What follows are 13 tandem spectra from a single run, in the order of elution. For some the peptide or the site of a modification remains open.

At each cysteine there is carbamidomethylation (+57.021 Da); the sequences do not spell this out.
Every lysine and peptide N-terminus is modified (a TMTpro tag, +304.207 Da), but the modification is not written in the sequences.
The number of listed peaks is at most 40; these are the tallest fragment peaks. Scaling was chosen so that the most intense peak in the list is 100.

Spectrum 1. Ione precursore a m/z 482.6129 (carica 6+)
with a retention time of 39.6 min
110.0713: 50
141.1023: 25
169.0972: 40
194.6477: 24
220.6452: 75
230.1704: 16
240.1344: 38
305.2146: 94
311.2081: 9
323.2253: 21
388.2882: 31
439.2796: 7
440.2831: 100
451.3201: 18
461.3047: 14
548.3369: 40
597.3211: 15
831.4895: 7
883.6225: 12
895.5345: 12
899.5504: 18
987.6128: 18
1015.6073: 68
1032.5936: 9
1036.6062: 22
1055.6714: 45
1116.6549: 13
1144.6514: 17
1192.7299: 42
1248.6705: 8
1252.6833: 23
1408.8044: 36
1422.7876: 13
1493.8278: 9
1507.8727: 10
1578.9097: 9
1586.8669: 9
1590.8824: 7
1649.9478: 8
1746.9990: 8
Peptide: DKYEPAAVSEHGDKK (99%)
Formula: C104[13C]28H212N24[15N]8O38; Bond coverage: 10 of 14; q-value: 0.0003
Assigned peaks:
mz,ion
305.2146,tag ion
1015.6073,b3
110.0713,imm H
1055.6714,y4
1192.7299,y5
240.1344,internal PAA
1408.8044,y7
987.6128,a3
451.3201,y1
1144.6514,b4
1116.6549,a4
883.6225,y2
1507.8727,y8
1578.9097,y9
1746.9990,y11
1649.9478,y10

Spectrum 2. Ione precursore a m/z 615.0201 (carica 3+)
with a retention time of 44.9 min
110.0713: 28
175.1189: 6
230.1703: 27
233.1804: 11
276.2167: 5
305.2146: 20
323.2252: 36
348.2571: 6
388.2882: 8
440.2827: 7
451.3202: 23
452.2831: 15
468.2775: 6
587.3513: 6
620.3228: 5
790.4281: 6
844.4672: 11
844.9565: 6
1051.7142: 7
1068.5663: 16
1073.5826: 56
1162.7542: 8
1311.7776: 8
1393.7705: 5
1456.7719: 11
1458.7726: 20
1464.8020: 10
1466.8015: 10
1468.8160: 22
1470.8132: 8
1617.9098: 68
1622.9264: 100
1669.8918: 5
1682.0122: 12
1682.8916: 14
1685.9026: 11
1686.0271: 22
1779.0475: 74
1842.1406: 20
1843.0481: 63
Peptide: YSEEM(ox)KK (90%)
Formula: C63[13C]21H138N12[15N]6O24S; Bond coverage: 2 of 6; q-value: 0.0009
Assigned peaks:
mz,ion
1843.0481,precursor
451.3202,y1
305.2146,tag ion
1311.7776,y6-CH4SO
440.2827,a1
468.2775,b1

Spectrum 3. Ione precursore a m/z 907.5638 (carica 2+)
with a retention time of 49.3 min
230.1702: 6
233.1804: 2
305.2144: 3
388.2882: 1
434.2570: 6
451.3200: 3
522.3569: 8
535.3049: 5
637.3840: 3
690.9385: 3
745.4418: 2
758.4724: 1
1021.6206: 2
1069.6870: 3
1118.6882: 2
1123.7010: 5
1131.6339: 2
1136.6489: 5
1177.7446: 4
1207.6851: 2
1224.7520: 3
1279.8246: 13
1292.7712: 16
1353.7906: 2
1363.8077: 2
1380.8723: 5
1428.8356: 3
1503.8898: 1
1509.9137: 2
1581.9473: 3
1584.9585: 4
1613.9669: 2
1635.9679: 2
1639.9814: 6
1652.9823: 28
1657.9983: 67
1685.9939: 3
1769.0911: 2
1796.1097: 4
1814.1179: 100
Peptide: ETPLKDAK (99%)
Formula: C63[13C]21H143N13[15N]6O23; Bond coverage: 6 of 7; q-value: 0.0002
Assigned peaks:
mz,ion
1814.1179,precursor
1292.7712,b6
1279.8246,y6
522.3569,y2
434.2570,b1
535.3049,b2
1380.8723,y7
1177.7446,b5
451.3200,y1
637.3840,y3
690.9385,y7++
1069.6870,y4
305.2144,tag ion
1363.8077,b7
745.4418,b4
758.4724,internal PLKD

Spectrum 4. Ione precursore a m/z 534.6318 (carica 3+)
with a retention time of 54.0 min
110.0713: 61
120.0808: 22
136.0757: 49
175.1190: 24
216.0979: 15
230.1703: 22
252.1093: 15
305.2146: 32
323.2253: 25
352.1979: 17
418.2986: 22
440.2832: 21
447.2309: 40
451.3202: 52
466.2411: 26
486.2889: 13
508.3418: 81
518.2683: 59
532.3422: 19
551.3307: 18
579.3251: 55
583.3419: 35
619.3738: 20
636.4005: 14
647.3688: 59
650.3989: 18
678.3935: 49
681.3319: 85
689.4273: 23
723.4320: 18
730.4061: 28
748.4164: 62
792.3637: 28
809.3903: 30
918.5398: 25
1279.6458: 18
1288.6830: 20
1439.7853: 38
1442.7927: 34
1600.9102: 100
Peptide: LNDTMSQGK (99%)
Formula: C55[13C]14H118N14[15N]4O22S; Bond coverage: 8 of 8; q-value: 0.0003
Assigned peaks:
mz,ion
508.3418,y2
748.4164,b4
647.3688,b3
451.3202,y1
305.2146,tag ion
730.4061,b4-H2O
418.2986,b1
619.3738,a3
532.3422,b2
723.4320,y4
636.4005,y3

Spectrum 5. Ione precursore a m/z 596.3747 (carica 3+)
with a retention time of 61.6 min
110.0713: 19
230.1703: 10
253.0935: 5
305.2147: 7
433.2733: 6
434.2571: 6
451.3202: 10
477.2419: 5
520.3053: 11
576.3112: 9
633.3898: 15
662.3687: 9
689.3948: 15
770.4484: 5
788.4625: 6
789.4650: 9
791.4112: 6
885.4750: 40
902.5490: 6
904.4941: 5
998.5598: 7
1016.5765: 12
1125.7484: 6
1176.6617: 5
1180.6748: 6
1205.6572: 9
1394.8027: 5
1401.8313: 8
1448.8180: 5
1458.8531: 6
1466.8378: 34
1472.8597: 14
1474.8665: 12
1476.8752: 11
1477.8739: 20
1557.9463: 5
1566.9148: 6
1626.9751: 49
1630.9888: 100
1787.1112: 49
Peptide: ELDELKK (80%); else other (20%)
Assigned peaks:
mz,ion
1787.1112,precursor
451.3202,y1
662.3687,b3
305.2147,tag ion
1125.7484,y4
791.4112,b4
434.2571,b1
904.4941,b5
Probably co-isolated: SQIHDIVLVGGSTR, 3+, precursor 596.01. Ions: y5 477.2419, b2 520.3053, y6 576.3112, b3 633.3898, y7 689.3948, b4 770.4484, y8 788.4625, b5 885.4750, b6 998.5598, y10 1016.5765

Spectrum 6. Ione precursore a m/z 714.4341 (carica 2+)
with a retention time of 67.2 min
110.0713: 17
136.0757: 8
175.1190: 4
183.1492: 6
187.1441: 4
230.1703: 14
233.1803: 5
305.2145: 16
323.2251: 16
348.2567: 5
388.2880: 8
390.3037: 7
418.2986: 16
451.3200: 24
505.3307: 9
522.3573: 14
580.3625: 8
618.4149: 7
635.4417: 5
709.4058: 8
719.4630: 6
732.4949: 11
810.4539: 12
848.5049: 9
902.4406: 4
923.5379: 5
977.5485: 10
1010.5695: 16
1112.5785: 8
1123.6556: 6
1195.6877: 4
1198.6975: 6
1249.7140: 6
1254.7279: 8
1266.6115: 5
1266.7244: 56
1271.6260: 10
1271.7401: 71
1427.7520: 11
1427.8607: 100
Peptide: LSLTEEK (99%)
Formula: C51[13C]14H112N10[15N]4O20; Bond coverage: 6 of 6; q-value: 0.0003
Assigned peaks:
mz,ion
1427.8607,precursor
451.3200,y1
1010.5695,y6
418.2986,b1
305.2145,tag ion
810.4539,y4
977.5485,b6
505.3307,b2
848.5049,b5
580.3625,y2
709.4058,y3
618.4149,b3
390.3037,a1
719.4630,b4
923.5379,y5

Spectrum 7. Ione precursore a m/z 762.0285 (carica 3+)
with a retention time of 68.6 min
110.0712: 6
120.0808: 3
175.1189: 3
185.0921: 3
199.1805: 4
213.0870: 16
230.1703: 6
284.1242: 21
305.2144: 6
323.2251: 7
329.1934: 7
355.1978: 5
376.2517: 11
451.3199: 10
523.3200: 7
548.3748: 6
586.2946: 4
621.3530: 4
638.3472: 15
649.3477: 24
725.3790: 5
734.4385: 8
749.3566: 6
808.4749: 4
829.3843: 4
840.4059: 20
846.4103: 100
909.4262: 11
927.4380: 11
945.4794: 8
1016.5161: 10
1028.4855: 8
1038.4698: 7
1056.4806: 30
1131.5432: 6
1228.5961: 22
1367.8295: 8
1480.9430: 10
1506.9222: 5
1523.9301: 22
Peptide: AFDSDSEPDAVPYQEGPR (99%)
Formula: C93[13C]7H147N23[15N]2O36; Bond coverage: 15 of 17; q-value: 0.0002
Assigned peaks:
mz,ion
846.4103,y7
1056.4806,b7
1228.5961,y11
284.1242,internal PDA
840.4059,b5
213.0870,internal PD
638.3472,b3
909.4262,b6-H2O
927.4380,b6
376.2517,b1
1016.5161,y9
945.4794,y8
1028.4855,a7
329.1934,y3
1038.4698,b7-H2O
523.3200,b2
1131.5432,y10
749.3566,y6
305.2144,tag ion
725.3790,b4
586.2946,y5
829.3843,y7-NH3
120.0808,imm F
185.0921,internal PD-CO
175.1189,y1

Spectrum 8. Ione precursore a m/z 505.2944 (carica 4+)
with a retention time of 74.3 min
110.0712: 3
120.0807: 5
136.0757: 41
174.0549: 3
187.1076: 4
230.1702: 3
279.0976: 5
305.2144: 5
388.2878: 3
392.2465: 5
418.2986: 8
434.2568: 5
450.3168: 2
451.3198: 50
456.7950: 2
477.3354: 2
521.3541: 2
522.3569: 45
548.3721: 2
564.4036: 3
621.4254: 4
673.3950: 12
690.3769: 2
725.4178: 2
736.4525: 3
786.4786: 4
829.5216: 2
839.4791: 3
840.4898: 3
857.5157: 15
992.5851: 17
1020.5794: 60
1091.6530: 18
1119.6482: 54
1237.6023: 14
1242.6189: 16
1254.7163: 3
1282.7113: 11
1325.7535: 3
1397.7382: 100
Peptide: RPDIAYVYDVAK (99%)
Formula: C81[13C]14H150N18[15N]4O25; Bond coverage: 9 of 11; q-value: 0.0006
Assigned peaks:
mz,ion
1397.7382,b9
1020.5794,b6
1119.6482,b7
451.3198,y1
522.3569,y2
136.0757,imm Y
1091.6530,a7
992.5851,a6
857.5157,b5
673.3950,b3
1282.7113,b8
305.2144,tag ion
279.0976,internal YD
621.4254,y3
786.4786,b4
840.4898,b5-NH3
736.4525,y4
1254.7163,a8
829.5216,a5

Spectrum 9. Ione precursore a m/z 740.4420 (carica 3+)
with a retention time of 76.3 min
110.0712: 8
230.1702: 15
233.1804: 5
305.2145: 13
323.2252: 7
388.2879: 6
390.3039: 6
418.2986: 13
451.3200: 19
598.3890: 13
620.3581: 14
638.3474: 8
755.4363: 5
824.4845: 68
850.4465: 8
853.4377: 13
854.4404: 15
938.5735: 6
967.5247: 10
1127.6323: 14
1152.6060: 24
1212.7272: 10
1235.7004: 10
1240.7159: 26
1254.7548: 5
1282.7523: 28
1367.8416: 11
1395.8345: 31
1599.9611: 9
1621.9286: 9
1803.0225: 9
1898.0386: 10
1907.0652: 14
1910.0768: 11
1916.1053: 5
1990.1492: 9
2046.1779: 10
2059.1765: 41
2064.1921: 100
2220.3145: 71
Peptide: ISDTEKLPEFK (99%)
Formula: C83[13C]21H170N16[15N]6O29; Bond coverage: 7 of 10; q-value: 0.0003
Assigned peaks:
mz,ion
824.4845,y4
1395.8345,b7
1282.7523,b6
451.3200,y1
620.3581,b3
305.2145,tag ion
418.2986,b1
598.3890,y2
1367.8416,a7
1599.9611,y8
1621.9286,b9
850.4465,b5
390.3039,a1
1254.7548,a6

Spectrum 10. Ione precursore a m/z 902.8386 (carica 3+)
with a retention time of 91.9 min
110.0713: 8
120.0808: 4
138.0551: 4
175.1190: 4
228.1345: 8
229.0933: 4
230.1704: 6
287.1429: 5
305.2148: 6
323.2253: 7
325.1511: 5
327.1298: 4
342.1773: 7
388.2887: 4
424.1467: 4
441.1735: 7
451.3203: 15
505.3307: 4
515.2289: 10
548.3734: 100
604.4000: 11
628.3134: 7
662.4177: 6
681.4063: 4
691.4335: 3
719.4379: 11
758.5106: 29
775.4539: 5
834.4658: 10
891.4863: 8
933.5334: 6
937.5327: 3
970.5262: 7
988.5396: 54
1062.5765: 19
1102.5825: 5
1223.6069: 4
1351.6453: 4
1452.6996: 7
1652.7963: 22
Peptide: TVVSNQECETQAALLPLPK (99%)
Formula: C106[13C]14H202N26[15N]4O37S; Bond coverage: 10 of 18; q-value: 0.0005
Assigned peaks:
mz,ion
548.3734,y2
758.5106,y4
1062.5765,b7
451.3203,y1
604.4000,b3
1452.6996,b10
305.2148,tag ion
933.5334,b6
1351.6453,b9
505.3307,b2
691.4335,b4

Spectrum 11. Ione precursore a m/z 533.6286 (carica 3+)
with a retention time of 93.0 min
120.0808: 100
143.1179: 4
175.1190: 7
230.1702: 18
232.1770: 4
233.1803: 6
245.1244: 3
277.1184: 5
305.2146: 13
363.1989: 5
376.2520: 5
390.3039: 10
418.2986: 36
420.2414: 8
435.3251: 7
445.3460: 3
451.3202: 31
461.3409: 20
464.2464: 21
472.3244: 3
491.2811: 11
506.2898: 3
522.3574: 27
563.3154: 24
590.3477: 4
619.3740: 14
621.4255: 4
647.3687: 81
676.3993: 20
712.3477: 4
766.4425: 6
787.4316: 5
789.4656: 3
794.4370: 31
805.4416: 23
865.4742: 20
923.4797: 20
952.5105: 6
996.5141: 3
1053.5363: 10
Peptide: DNLFEIVTTSR (99%)
Formula: C64[13C]7H116N16[15N]2O23; Bond coverage: 8 of 10; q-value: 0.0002
Assigned peaks:
mz,ion
120.0808,imm F
647.3687,b3
794.4370,b4
563.3154,y5
805.4416,y7
464.2464,y4
923.4797,b5
676.3993,y6
619.3740,a3
305.2146,tag ion
420.2414,b1
175.1190,y1
766.4425,a4
952.5105,y8
787.4316,y7-H2O
277.1184,internal FE
363.1989,y3
506.2898,a2
245.1244,y2-NH3

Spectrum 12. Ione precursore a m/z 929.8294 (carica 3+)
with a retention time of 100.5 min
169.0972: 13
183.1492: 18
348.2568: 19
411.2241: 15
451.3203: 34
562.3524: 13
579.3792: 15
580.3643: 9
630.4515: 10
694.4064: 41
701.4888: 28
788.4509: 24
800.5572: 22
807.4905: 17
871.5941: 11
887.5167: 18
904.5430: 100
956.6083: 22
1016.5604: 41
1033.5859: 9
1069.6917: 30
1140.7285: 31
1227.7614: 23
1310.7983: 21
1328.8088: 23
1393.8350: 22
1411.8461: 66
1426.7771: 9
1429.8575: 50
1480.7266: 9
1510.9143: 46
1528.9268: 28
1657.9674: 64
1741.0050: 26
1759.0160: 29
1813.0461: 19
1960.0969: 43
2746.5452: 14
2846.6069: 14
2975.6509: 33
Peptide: LVLAVASDSFPACDTENLEK (85%); else other (15%)
Formula: C110[13C]14H201N25[15N]4O40S; Bond coverage: 8 of 19; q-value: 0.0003
Assigned peaks:
mz,ion
451.3203,y1
701.4888,b4
800.5572,b5
807.4905,y4
562.3524,y2-H2O
871.5941,b6
630.4515,b3
1480.7266,y10
580.3643,y2

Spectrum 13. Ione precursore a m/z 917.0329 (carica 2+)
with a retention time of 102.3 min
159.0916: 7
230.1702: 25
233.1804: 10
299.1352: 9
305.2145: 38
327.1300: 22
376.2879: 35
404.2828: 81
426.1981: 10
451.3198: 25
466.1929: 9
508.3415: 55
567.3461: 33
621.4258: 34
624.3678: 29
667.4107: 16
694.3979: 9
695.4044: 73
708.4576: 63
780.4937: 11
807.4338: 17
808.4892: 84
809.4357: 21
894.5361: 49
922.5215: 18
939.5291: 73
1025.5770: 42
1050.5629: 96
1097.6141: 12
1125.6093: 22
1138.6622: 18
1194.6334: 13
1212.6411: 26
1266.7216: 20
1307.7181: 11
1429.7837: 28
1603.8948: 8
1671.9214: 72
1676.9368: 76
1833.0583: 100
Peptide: VYGALMWSLGK (99%)
Formula: C74[13C]14H139N15[15N]4O20S; Bond coverage: 10 of 10; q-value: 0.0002
Assigned peaks:
mz,ion
1833.0583,precursor
808.4892,b5
404.2828,b1
939.5291,b6
695.4044,b4
708.4576,y4
508.3415,y2
894.5361,y5
1025.5770,y6
305.2145,tag ion
376.2879,a1
621.4258,y3
567.3461,b2
624.3678,b3
1429.7837,y10
1212.6411,b8
451.3198,y1
1125.6093,b7
1266.7216,y9
1138.6622,y7
667.4107,a4
1194.6334,b8-H2O
1097.6141,a7
1307.7181,b9-H2O
780.4937,a5
159.0916,imm W

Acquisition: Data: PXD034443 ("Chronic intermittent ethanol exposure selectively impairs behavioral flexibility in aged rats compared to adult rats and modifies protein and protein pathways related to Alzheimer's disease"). Organism: Rattus norvegicus. Sample conditions: material: hippocampus; time: young adult (8 weeks old at start); tmt mix: ethanol gavage and water gavage rats; fraction: 5. Enzymatic digestion was performed using trypsin. Acquisition was done on Q Exactive HF.